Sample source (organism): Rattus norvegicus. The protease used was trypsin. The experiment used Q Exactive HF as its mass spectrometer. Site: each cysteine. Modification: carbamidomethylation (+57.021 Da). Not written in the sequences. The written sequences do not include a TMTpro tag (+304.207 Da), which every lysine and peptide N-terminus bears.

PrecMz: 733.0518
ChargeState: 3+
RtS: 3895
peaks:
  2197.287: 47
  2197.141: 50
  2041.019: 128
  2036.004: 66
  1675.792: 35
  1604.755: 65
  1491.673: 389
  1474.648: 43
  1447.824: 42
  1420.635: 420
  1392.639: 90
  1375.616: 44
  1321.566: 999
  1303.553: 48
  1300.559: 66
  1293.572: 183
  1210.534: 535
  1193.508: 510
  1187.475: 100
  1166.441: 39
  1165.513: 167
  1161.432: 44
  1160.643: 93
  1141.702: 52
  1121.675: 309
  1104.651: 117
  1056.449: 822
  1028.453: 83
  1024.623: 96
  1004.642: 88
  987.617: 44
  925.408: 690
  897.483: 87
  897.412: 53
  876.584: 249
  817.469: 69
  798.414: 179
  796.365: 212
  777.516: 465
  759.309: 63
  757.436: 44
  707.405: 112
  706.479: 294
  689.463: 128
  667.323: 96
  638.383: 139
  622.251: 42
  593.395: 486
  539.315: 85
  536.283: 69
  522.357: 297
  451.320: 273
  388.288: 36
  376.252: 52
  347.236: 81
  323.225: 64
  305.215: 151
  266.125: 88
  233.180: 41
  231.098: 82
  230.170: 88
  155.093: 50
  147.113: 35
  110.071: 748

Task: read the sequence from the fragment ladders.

Precursor m/z 733.0518, charge 3+, neutral mass 2196.134 Da.

y ions in order from the C-terminus, measured from water plus a proton (19.018):
y1 451.320: +432.302 = K(+304.21)
y2 522.357: +71.037 = A
y3 593.395: +71.038 = A
y4 706.479: +113.084 = L/I
y5 777.516: +71.037 = A
y6 876.584: +99.068 = V
y7 1004.642: +128.058 = Q
y8 1141.702: +137.060 = H
From the final y ion to the whole peptide (MH+): 1055.44 = unidentified residues

b series, N-terminal end first, starting from the mass of a proton (1.007):
b1 376.252: +375.245 = A with the terminal +304.21
b2 536.283: +160.031 = C(+57.02)
b3 667.323: +131.040 = M
b4 796.365: +129.042 = E
b5 925.408: +129.043 = E
b6 1056.449: +131.041 = M
b7 1193.508: +137.059 = H
b8 1321.566: +128.058 = Q
b9 1420.635: +99.069 = V
b10 1491.673: +71.038 = A
b11 1604.755: +113.082 = L/I
b12 1675.792: +71.037 = A
Gap from the last b ion to MH+ - H2O: 503.34 = perhaps A + K(+304.21) (order unknown)

For the matched peptide, ACMEEMHQVAIAAK, the calculated mass is 2196.135 Da. Note that the steps do not separate L from I.

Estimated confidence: 99%
Peak labels: 110.071 = imm. H, 266.125 = int(HQ), 305.215 = intact tag, 376.252 = b1, 451.320 = y1, 522.357 = y2, 536.283 = b2, 593.395 = y3, 667.323 = b3, 706.479 = y4, 777.516 = y5, 796.365 = b4, 876.584 = y6, 897.412 = a5, 925.408 = b5, 987.617 = y7-NH3, 1004.642 = y7, 1028.453 = a6, 1056.449 = b6, 1141.702 = y8, 1165.513 = a7, 1193.508 = b7, 1293.572 = a8, 1303.553 = b8-H2O, 1321.566 = b8, 1392.639 = a9, 1420.635 = b9, 1474.648 = b10-NH3, 1491.673 = b10, 1604.755 = b11, 1675.792 = b12, 2197.141 = prec